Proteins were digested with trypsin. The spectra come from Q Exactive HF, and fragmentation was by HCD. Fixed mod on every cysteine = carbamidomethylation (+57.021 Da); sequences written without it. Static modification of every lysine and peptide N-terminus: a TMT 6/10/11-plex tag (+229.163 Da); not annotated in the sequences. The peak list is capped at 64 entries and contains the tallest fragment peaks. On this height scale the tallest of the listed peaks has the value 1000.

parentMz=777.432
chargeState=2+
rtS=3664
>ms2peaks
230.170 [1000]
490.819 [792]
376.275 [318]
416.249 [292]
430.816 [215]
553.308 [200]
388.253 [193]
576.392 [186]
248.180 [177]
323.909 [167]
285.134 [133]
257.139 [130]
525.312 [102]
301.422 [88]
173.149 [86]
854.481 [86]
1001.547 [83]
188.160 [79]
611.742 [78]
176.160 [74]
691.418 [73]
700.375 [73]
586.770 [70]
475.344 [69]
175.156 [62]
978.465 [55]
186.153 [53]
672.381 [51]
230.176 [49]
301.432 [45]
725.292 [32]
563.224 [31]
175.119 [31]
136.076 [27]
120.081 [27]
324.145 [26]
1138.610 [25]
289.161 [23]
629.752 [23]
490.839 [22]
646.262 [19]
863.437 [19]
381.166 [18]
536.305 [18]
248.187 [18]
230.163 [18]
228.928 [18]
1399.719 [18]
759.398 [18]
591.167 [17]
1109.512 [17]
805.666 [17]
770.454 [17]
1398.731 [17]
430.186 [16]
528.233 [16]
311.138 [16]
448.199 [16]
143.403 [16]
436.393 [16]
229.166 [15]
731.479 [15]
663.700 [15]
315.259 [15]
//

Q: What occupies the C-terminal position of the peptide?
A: K, lysine.

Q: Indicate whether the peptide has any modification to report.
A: Modifications to report: none.

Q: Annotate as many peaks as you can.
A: 376.275: y1 +K | 475.344: y2 +V | 576.392: y3 +T | 691.418: y4 +D | 854.481: y5 +Y | 1001.547: y6 +F | 1138.610: y7 +H | 416.249: b1 +W | 553.308: b2 +H | 700.375: b3 +F | 863.437: b4 +Y | 978.465: b5 +D | 388.253: a1 | 525.312: a2 | 672.381: a3 | 448.199: internal-HFY | 563.224: internal-HFYD | 120.081: Imm-F | 136.076: Imm-Y | 230.170: tag ion

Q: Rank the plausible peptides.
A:
* WHFYDTVK, 0.99

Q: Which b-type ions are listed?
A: b1, b2, b3, b4 and b5.